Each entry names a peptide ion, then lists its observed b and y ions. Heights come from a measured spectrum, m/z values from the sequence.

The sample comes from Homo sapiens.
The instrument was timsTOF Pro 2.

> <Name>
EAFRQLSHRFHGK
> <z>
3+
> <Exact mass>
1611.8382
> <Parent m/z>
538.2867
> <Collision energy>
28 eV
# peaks
[204.13,100.00] y2
[488.26,54.69] y4
[491.27,58.25] y8 2+
[504.26,32.35] b4
[555.30,72.95] y9 2+
[632.32,62.94] b5
[636.83,46.46] b10 2+
[644.36,67.04] y5
[705.36,38.82] b11 2+
[733.87,72.95] b12 2+
[742.41,11.77] y12 2+
[745.40,65.28] b6
[781.42,61.77] y6
[868.45,50.00] y7

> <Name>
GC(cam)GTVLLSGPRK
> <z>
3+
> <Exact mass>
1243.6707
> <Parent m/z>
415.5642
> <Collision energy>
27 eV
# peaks
[385.75,26.27] y7 2+
[400.27,24.12] y3
[435.28,29.37] y8 2+
[457.29,33.47] y4
[475.20,21.01] b5
[514.32,30.35] y10 2+
[544.32,100.00] y5
[588.28,15.76] b6
[594.33,17.90] y11 2+
[657.40,92.63] y6
[770.49,79.39] y7
[869.56,11.87] y8

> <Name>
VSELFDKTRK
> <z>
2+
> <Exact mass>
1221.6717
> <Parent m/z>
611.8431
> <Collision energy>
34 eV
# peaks
[303.21,51.27] y2
[316.15,61.87] b3
[532.36,100.00] y4
[576.30,70.61] b5
[647.38,53.76] y5
[691.33,50.63] b6
[794.45,50.63] y6
[907.54,48.75] y7
[1036.58,29.37] y8
[1123.61,47.51] y9

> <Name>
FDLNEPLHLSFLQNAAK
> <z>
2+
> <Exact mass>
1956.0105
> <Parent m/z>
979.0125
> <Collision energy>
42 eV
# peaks
[376.19,60.01] b3
[403.23,85.21] y4
[531.29,100.00] y5
[619.27,58.50] b5
[829.41,52.59] b7
[878.47,62.21] y8
[966.47,50.39] b8
[991.56,51.86] y9
[1079.55,14.82] b9
[1128.62,64.45] y10
[1166.58,48.14] b10
[1241.70,42.97] y11
[1313.65,36.30] b11
[1338.75,35.55] y12
[1668.84,28.15] b14

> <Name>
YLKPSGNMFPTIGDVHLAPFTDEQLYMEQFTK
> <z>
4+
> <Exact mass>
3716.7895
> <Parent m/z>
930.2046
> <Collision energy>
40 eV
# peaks
[395.23,89.99] y3
[519.76,92.68] b9 2+
[523.29,29.32] y4
[568.28,74.66] b10 2+
[594.29,47.34] y9 2+
[652.33,99.32] y5
[703.86,69.34] b13 2+
[760.40,34.67] b7
[783.37,79.35] y6
[891.44,22.00] b8
[946.43,100.00] y7
[971.50,39.99] b18 2+
[1038.51,37.33] b9
[1049.50,28.00] y17 2+
[1059.52,50.68] y8
[1187.58,48.66] y9
[1201.60,55.32] b22 2+
[1266.12,60.64] b23 2+
[1330.15,65.33] b24 2+
[1340.65,61.33] y23 2+

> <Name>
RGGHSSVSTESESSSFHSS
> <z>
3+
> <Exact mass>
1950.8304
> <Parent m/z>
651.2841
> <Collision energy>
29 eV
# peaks
[330.14,23.73] y3
[341.17,33.28] b7 2+
[384.69,37.52] b8 2+
[435.21,24.74] b9 2+
[477.21,10.14] y4
[495.24,12.37] b5
[499.74,30.42] b10 2+
[543.25,29.20] b11 2+
[564.24,20.29] y5
[582.27,15.42] b6
[592.74,23.12] y11 2+
[607.77,18.66] b12 2+
[636.25,26.17] y12 2+
[651.27,38.75] y6
[651.29,100.00] b13 2+
[681.34,10.35] b7
[694.81,18.66] b14 2+
[738.31,32.67] y7
[738.32,27.17] b15 2+
[768.37,27.59] b8
[867.35,22.11] y8
[869.42,30.83] b9
[880.39,17.44] b17 2+
[954.38,14.20] y9
[998.47,21.50] b10
[1083.42,10.75] y10
[1184.47,17.44] y11
[1271.50,10.55] y12
[1370.57,4.06] y13

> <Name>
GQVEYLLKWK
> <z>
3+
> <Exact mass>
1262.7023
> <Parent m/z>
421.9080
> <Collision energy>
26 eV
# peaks
[333.19,71.73] y2
[425.76,79.30] y6 2+
[461.29,84.13] y3
[466.27,39.99] b8 2+
[490.28,72.41] y7 2+
[539.82,100.00] y8 2+
[574.37,14.48] y4
[687.46,66.21] y5
[690.35,68.95] b6
[850.52,86.91] y6
[979.56,43.46] y7